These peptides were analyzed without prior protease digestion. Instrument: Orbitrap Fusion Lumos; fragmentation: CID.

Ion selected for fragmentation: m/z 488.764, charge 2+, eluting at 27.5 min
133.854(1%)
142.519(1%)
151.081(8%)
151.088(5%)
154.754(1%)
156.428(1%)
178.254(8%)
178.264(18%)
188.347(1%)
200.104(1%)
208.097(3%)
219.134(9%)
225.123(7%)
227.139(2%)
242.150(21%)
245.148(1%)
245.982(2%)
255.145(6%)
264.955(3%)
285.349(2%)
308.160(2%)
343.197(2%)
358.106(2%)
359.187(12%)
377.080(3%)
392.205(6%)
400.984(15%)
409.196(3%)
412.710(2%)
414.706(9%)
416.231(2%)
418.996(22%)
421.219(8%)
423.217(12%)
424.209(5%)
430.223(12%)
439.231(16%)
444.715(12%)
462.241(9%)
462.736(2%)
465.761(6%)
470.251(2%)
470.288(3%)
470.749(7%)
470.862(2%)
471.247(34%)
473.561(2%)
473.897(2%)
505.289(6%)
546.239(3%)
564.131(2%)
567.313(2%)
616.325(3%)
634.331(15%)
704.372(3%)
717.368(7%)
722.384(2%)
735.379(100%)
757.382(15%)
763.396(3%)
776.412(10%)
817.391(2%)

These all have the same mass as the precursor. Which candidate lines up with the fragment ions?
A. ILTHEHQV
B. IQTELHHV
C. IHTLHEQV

Candidate B. b and y ions that find a matching peak: 1 for A, 9 for B and 1 for C.

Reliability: high
Annotation:
225.123 → b2-NH3
242.150 → b2
255.145 → y2
343.197 → b3
359.187 → y6-H2O^2
392.205 → y3
421.219 → b7-H2O^2
423.217 → y7-H2O^2
430.223 → b7^2
505.289 → y4
567.313 → b5-H2O
616.325 → y5-H2O
634.331 → y5
704.372 → b6-H2O
717.368 → y6-H2O
722.384 → b6
735.379 → y6